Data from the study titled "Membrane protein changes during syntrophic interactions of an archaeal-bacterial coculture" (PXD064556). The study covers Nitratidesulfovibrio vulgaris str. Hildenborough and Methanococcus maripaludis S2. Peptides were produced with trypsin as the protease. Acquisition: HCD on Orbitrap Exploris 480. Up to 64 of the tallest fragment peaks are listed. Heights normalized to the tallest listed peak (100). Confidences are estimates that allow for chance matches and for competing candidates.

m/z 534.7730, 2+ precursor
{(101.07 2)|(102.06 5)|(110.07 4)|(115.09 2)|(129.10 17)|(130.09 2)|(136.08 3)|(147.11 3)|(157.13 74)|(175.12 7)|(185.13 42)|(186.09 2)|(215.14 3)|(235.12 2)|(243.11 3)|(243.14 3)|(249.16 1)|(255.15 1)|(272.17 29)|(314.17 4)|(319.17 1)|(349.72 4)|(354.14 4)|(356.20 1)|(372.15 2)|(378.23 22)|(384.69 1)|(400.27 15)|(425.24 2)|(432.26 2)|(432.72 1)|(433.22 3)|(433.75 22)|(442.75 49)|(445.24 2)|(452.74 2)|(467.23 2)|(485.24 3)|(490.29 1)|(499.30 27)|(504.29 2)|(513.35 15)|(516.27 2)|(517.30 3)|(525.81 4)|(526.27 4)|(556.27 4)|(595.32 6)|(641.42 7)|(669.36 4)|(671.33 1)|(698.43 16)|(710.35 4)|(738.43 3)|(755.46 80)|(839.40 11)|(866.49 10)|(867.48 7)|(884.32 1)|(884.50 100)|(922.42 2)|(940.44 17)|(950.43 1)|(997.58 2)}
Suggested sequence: KTEDYISGR
Estimated confidence: 90%
Mods: none
Molecular formula: C45H73N13O17
Calculated mass: 1067.5247 Da
Precursor mass error: +6.3 ppm
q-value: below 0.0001
Source protein: Phosphate import ATP-binding protein PstB (pstB, Q6LY93)
Neutral mass: 1067.531 Da
Order taken from the database: S7-G8
Interpreted peaks:
940.44,y8
839.40,y7
175.12,y1
595.32,y5
102.06,imm E
710.35,y6
136.08,imm Y
922.42,y8-H2O
432.26,y4
319.17,y3
Probable co-eluting peptide: ALEGGQLKPR/2 at m/z 534.81, with b2 185.13, y2 272.17, b3 314.17, y3 400.27, y4 513.35, b6 556.27, y5 641.42, b7 669.36, y6 698.43, y7 755.46, y8 884.50